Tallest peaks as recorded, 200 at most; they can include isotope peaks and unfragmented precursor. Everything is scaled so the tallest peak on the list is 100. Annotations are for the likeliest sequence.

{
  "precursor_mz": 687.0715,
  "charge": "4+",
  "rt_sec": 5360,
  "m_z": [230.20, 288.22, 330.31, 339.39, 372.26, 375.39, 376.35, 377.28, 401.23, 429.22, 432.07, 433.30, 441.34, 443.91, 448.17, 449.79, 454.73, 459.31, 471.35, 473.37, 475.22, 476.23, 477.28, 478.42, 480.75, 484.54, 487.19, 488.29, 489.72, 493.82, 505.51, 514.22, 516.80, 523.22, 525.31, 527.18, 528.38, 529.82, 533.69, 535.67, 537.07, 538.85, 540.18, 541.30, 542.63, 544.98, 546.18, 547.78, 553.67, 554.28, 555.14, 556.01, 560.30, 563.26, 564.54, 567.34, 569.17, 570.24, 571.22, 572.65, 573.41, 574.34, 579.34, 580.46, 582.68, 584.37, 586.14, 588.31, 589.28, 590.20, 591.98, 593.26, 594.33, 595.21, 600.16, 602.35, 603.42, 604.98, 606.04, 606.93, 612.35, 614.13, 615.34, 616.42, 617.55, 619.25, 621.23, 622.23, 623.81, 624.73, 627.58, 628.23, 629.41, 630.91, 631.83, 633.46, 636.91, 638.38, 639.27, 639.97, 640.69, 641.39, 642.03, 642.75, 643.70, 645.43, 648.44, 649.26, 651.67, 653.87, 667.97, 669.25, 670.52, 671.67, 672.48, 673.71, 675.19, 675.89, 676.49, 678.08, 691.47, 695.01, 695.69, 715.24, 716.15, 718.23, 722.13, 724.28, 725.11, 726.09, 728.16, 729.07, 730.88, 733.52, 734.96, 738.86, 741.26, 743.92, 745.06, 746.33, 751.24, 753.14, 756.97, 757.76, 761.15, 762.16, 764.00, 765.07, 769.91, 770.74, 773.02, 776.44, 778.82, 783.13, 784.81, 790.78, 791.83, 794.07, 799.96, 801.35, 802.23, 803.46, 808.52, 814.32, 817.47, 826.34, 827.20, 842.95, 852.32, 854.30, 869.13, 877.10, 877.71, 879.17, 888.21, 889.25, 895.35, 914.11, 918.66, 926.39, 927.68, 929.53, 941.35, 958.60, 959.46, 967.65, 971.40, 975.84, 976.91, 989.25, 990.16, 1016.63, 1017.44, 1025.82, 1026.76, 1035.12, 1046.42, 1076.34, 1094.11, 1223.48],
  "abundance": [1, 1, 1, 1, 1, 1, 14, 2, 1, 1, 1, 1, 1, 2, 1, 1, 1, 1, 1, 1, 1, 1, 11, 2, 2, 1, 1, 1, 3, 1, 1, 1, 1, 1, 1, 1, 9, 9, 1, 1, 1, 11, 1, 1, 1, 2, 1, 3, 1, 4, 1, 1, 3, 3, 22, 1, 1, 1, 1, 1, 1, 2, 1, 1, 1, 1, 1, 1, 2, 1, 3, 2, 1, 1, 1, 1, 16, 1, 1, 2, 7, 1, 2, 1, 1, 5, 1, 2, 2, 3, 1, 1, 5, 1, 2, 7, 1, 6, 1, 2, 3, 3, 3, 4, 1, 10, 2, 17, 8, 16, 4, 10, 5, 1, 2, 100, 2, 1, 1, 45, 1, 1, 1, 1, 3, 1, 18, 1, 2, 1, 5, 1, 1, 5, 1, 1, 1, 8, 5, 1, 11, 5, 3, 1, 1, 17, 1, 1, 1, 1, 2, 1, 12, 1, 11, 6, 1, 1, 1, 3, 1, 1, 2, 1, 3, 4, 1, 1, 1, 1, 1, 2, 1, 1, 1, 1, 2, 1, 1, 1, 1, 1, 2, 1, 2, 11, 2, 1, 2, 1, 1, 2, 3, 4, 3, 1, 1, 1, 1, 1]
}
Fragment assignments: y1 +K[TMT6plex] at 376.35, y2 +T at 477.28, y3 +S at 564.54, y12++ at 733.52, y13++ +G at 762.16, y15++ +TE at 877.10, y16++ +T[Phospho] at 967.65, b5 at 645.43, b7-H3PO4 at 895.35, y1 13C at 377.28, y2 13C at 478.42
Top hit: [TMT6plex]-AASADS[Phospho]T[Phospho]TEGTPADGFTVLSTK[TMT6plex]
Probability: 0.50
Alternative assignments: [TMT6plex]-AAS[Phospho]ADS[Phospho]TTEGTPADGFTVLSTK[TMT6plex], 0.20; [TMT6plex]-AASADS[Phospho]TT[Phospho]EGTPADGFTVLSTK[TMT6plex], 0.10; [TMT6plex]-AAS[Phospho]ADST[Phospho]TEGTPADGFTVLSTK[TMT6plex], 0.05
These differ only in where the modification sits.
Measured neutral mass: 2744.257 Da

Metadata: Taxon: Homo sapiens. Experimental condition: strain: HEK293T; material: cells; extract: phosphopeptide enrichment (Fe-NTA); fraction: 5. The enzyme used for digestion was trypsin. Acquisition details: instrument Orbitrap Fusion Lumos, fragmentation CID. The fragment scans are low resolution (about ±0.5 m/z).